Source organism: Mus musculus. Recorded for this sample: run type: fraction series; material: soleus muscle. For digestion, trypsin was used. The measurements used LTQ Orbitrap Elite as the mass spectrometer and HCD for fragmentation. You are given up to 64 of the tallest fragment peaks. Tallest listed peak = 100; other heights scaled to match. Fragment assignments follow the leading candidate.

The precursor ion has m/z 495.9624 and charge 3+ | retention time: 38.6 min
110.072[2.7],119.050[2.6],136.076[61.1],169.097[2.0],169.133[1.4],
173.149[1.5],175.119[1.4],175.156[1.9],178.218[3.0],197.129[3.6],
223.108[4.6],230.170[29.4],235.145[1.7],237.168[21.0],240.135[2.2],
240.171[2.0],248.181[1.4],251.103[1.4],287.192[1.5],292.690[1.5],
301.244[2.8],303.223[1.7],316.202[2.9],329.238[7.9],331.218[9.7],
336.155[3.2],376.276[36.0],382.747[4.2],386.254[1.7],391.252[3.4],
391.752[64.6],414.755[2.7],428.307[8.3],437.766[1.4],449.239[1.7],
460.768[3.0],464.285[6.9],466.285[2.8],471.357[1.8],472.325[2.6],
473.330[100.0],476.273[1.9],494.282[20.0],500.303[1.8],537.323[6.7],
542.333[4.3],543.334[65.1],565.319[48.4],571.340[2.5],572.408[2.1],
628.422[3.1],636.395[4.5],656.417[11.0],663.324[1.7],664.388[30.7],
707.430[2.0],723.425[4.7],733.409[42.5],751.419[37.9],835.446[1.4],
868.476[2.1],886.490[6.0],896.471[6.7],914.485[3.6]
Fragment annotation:
mz,ion
376.276,y1
473.330,y2
237.168,y2++
331.218,b1
494.282,b2
565.319,b3
664.388,b4
751.419,b5
914.485,b6
476.273,b2-H2O
733.409,b5-H2O
896.471,b6-H2O
303.223,a1
466.285,a2
537.323,a3
636.395,a4
723.425,a5
886.490,a6
169.133,internal VP-CO
197.129,internal VP
223.108,internal SY-CO
251.103,internal SY
449.239,internal VSYV
136.076,immonium Y
230.170,tag ion
Peptide call: [+229.1629]-TYAVSYVPK[+229.1629]
Assignment confidence: 99%
PTMs: a TMT 6/10/11-plex tag on the N-terminus and a TMT 6/10/11-plex tag on K9
Elemental formula: C65[13C]8H114N12[15N]2O18
Calculated mass: 1484.8645 Da
Precursor mass error: +0.6 ppm
Bonds covered: 8 of 8
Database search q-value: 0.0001
Protein match: Filamin-C (Flnc, Q8VHX6)
Neutral mass: 1484.865 Da
Order not shown by the fragments: none